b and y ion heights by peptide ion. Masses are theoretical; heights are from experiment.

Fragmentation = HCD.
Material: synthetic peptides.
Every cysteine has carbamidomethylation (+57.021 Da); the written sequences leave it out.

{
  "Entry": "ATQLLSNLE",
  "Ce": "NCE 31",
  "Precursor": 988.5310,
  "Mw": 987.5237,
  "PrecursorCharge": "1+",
  "peaks": [[414.235, 100, "b4"], [301.151, 99, "b3"], [527.319, 28, "b5"], [841.478, 19, "b8"], [261.145, 10, "y2"], [614.351, 10, "b6"], [728.394, 10, "b7"], [173.092, 6, "b2"], [462.219, 5, "y4"], [575.304, 5, "y5"], [375.187, 3, "y3"], [688.388, 3, "y6"]]
}

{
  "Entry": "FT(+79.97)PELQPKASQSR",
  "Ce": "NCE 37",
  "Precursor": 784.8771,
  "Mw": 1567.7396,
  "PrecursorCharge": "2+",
  "peaks": [[773.426, 100, "y7"], [901.485, 23, "y8"], [620.836, 22, "y11(2+)"], [1014.569, 15, "y9"], [1143.612, 10, "y10"], [1240.664, 8, "y11"], [548.279, 7, "y5"], [175.119, 6, "y1"], [387.217, 6, "y7(2+)"], [477.242, 5, "y4"], [329.090, 3, "b2"], [507.788, 3, "y9(2+)"]]
}

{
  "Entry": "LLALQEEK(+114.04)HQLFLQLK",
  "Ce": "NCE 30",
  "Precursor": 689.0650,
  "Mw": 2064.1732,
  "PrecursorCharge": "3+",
  "peaks": [[920.010, 100, "y14(2+)"], [227.175, 41, "b2"], [884.491, 41, "y13(2+)"], [298.213, 24, "b3"], [827.949, 22, "y12(2+)"], [763.920, 18, "y11(2+)"], [976.552, 15, "y15(2+)"], [260.197, 11, "y2"], [147.113, 9, "y1"], [699.399, 8, "y10(2+)"], [501.340, 6, "y4"], [648.408, 6, "y5"], [1026.609, 6, "y8"], [761.492, 5, "y6"], [388.255, 4, "y3"], [889.551, 4, "y7"], [588.822, 3, "b9(2+)"], [634.877, 3, "y9(2+)"]]
}

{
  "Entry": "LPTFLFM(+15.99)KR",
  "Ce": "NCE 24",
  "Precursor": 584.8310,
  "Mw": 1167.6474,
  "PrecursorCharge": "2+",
  "peaks": [[528.289, 100, "y8(2+)"], [958.518, 23, "y7"], [479.763, 22, "y7(2+)"], [597.318, 17, "y4"], [710.402, 13, "y5"], [857.470, 10, "y6"], [211.144, 9, "b2"], [459.260, 7, "b4"], [312.192, 6, "b3"], [175.119, 5, "y1"], [572.344, 5, "b5"], [1055.571, 4, "y8"], [450.249, 3, "y3"], [994.543, 3, "b8"], [303.214, 2, "y2"], [429.239, 2, "y6(2+)"]]
}

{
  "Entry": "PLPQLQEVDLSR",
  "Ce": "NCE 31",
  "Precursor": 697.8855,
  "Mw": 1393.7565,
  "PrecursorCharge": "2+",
  "peaks": [[592.817, 100, "y10(2+)"], [959.516, 42, "y8"], [1184.627, 41, "y10"], [846.432, 25, "y7"], [211.144, 16, "b2"], [375.235, 15, "y3"], [718.373, 15, "y6"], [175.119, 14, "y1"], [589.330, 10, "y5"], [1087.574, 10, "y9"], [490.262, 7, "y4"], [649.359, 6, "y11(2+)"], [544.291, 3, "y9(2+)"], [262.151, 2, "y2"], [436.255, 2, "b4"], [1297.711, 2, "y11"], [1020.536, 1, "b9"]]
}

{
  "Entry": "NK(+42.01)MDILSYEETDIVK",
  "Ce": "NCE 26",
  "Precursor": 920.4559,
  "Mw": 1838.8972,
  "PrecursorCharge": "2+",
  "peaks": [[285.156, 100, "b2"], [1083.520, 64, "y9"], [1196.604, 53, "y10"], [1555.756, 34, "y13"], [1424.716, 30, "y12"], [531.223, 29, "b4"], [644.307, 25, "b5"], [996.488, 20, "y8"], [416.196, 19, "b3"], [1309.689, 14, "y11"], [833.425, 11, "y7"], [704.383, 10, "y6"], [757.391, 9, "b6"], [147.113, 5, "y1"], [575.340, 4, "y5"], [844.423, 4, "b7"]]
}

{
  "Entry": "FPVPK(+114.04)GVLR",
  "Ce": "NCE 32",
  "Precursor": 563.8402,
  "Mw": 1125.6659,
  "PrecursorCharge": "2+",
  "peaks": [[783.484, 100, "y6"], [392.245, 52, "y6(2+)"], [245.128, 31, "b2"], [882.552, 21, "y7"], [490.306, 17, "y8(2+)"], [344.197, 9, "b3"], [441.780, 6, "y7(2+)"], [979.605, 6, "y8"], [444.293, 4, "y4"], [175.119, 3, "y1"], [686.431, 3, "y5"]]
}

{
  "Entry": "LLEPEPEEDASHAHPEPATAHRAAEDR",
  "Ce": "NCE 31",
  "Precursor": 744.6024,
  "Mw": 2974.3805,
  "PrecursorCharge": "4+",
  "peaks": [[798.699, 100, "y22(3+)"], [874.064, 53, "y24(3+)"], [227.175, 31, "b2"], [710.850, 23, "y13(2+)"], [356.218, 10, "b3"], [175.119, 9, "y1"], [597.802, 9, "y11(2+)"], [680.319, 8, "y19(3+)"], [723.334, 8, "y20(3+)"], [779.379, 8, "y14(2+)"], [1197.545, 8, "y22(2+)"], [684.317, 7, "b19(3+)"], [290.146, 6, "y2"], [766.348, 5, "y21(3+)"], [814.898, 5, "y15(2+)"], [841.713, 5, "y23(3+)"], [962.462, 5, "y18(2+)"], [641.977, 4, "y18(3+)"], [582.313, 3, "b5"], [883.427, 3, "y16(2+)"], [1019.976, 3, "y19(2+)"], [917.078, 2, "y25(3+)"], [926.943, 2, "y17(2+)"], [519.922, 1, "y14(3+)"], [589.287, 1, "y16(3+)"], [618.298, 1, "y17(3+)"], [1084.497, 1, "y20(2+)"]]
}

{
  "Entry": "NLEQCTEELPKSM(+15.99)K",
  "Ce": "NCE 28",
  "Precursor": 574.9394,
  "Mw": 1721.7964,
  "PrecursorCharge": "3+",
  "peaks": [[748.342, 100, "y12(2+)"], [228.134, 41, "b2"], [606.328, 40, "y5"], [683.821, 35, "y11(2+)"], [619.791, 33, "y10(2+)"], [357.177, 15, "b3"], [539.776, 13, "y9(2+)"], [719.412, 12, "y6"], [381.180, 10, "y3"], [848.455, 9, "y7"], [977.497, 7, "y8"], [1078.545, 7, "y9"], [804.884, 6, "y13(2+)"], [1238.576, 6, "y10"], [147.113, 5, "y1"], [303.668, 5, "y5(2+)"], [360.210, 4, "y6(2+)"], [424.731, 4, "y7(2+)"], [489.252, 4, "y8(2+)"], [294.148, 2, "y2"], [509.275, 2, "y4"], [1004.399, 2, "b8"], [485.235, 1, "b4"]]
}

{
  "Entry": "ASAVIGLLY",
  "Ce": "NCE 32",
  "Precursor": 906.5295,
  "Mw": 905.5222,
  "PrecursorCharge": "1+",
  "peaks": [[329.182, 100, "b4"], [499.287, 91, "b6"], [612.372, 48, "b7"], [295.165, 31, "y2"], [230.114, 28, "b3"], [442.266, 27, "b5"], [725.456, 8, "b8"], [578.355, 6, "y5"], [159.076, 4, "b2"]]
}

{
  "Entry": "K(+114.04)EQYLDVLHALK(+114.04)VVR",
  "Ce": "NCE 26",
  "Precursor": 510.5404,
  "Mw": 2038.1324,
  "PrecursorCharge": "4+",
  "peaks": [[632.380, 100, "y10(2+)"], [663.310, 42, "b4"], [688.922, 26, "y11(2+)"], [574.867, 17, "y9(2+)"], [525.333, 15, "y8(2+)"], [770.454, 15, "y12(2+)"], [500.246, 13, "b3"], [468.791, 9, "y7(2+)"], [372.188, 6, "b2"], [459.617, 5, "y11(3+)"], [799.515, 5, "y6"], [373.256, 4, "y3"], [513.972, 3, "y12(3+)"], [728.478, 3, "y5"], [891.421, 3, "b6"], [175.119, 2, "y1"], [274.187, 2, "y2"], [332.158, 2, "b4(2+)"], [421.923, 2, "y10(3+)"], [446.214, 2, "b6(2+)"], [615.394, 2, "y4"], [776.394, 2, "b5"], [936.574, 2, "y7"], [250.627, 1, "b3(2+)"], [383.580, 1, "y9(3+)"], [388.701, 1, "b5(2+)"], [620.820, 1, "b9(2+)"], [712.880, 1, "b11(2+)"]]
}

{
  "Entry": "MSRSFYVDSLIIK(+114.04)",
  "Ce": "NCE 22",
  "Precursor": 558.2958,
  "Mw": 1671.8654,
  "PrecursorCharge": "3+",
  "peaks": [[374.240, 100, "y2"], [261.156, 88, "y1"], [487.324, 49, "y3"], [772.345, 38, "b6"], [802.467, 30, "y6"], [537.240, 28, "b9(2+)"], [650.324, 28, "b11(2+)"], [1186.556, 27, "b10"], [593.782, 26, "b10(2+)"], [493.724, 21, "b8(2+)"], [1073.472, 18, "b9"], [386.676, 12, "b6(2+)"], [600.408, 11, "y4"], [687.440, 11, "y5"], [871.413, 11, "b7"], [436.210, 9, "b7(2+)"], [986.440, 8, "b8"], [901.535, 7, "y7"], [1299.640, 7, "b11"], [609.281, 5, "b5"], [706.866, 5, "b12(2+)"], [771.420, 5, "y12(2+)"], [244.166, 4, "y3(2+)"], [300.708, 2, "y4(2+)"], [344.224, 2, "y5(2+)"], [451.271, 2, "y7(2+)"], [305.144, 1, "b5(2+)"]]
}

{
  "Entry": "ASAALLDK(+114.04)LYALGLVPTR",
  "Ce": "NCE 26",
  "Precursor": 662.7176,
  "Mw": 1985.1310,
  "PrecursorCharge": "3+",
  "peaks": [[642.393, 100, "y6"], [373.219, 40, "y3"], [755.477, 26, "y7"], [472.288, 20, "y4"], [826.515, 20, "y8"], [585.372, 19, "y5"], [527.319, 15, "b6"], [616.338, 14, "b11(2+)"], [786.959, 14, "y13(2+)"], [301.151, 12, "b4"], [843.501, 12, "y14(2+)"], [997.568, 12, "b9"], [1231.668, 12, "b11"], [879.020, 11, "y15(2+)"], [914.538, 11, "y16(2+)"], [989.578, 11, "y9"], [414.235, 10, "b5"], [378.242, 8, "y7(2+)"], [580.819, 8, "b10(2+)"], [701.390, 8, "b13(2+)"], [230.114, 7, "b3"], [672.880, 7, "b12(2+)"], [730.417, 7, "y12(2+)"], [175.119, 6, "y1"]]
}

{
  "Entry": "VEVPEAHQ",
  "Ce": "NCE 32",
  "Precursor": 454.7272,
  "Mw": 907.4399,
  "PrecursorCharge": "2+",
  "peaks": [[229.118, 100, "b2"], [581.268, 71, "y5"], [284.135, 28, "y2"], [680.336, 23, "y6"], [291.138, 19, "y5(2+)"], [355.172, 16, "y3"], [147.076, 5, "y1"], [484.215, 5, "y4"], [809.379, 5, "y7"], [328.187, 2, "b3"], [340.672, 2, "y6(2+)"]]
}